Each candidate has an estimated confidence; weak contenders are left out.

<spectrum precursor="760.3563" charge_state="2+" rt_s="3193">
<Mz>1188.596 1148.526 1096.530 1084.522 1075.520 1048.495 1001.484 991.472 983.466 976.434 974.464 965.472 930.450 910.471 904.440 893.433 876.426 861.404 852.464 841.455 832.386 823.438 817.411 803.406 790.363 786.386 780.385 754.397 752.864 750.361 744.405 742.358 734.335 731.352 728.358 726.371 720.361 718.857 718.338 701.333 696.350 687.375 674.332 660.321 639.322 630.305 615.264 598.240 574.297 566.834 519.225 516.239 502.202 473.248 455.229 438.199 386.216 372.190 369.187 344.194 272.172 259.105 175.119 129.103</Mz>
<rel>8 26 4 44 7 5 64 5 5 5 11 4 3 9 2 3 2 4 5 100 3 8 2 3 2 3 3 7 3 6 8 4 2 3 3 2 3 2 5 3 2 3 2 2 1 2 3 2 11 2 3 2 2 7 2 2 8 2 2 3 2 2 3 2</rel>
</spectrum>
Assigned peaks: 175.119 [y1], 259.105 [b3], 344.194 [y7^2+], 369.187 [y4-17], 372.190 [b4], 386.216 [y4], 455.229 [b5-64], 473.248 [y5], 502.202 [b5-17], 519.225 [b5], 574.297 [y6], 687.375 [y7], 728.358 [precursor-64^2+], 744.405 [y8], 823.438 [y9-18], 841.455 [y9], 983.466 [b10-64], 1001.484 [y10], 1084.522 [y11-64], 1148.526 [y11]
Ranked matches:
- GSNIM[Oxidation]C[Carbamidomethyl]PGLTSPGGR, 99%
Mods: oxidation on M5 and carbamidomethylation on C6
Error: +4.0 ppm
Bond coverage: 10 of 14
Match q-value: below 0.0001
Neutral mass: 1518.698 Da
Order not fixed by the main ion series: G1-N3, P12-G14

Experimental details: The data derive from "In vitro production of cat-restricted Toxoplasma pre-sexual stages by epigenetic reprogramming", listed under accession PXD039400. Organisms in this study: Homo sapiens and Toxoplasma gondii RH. Experimental condition: strain: RH AP2XII-1 mAID / AP2XI-2 mAID; material: infected human foreskin fibroblast cells; genotype: AP2XII-1 and AP2XI-2 conditional double knockdown (auxin-inducible degron); treatment: indole-3-acetic acid (AP2 depletion); time: 48 h; medium: DMEM with 10% fetal bovine serum. Protease for the digest: trypsin. The data come from Q Exactive HF.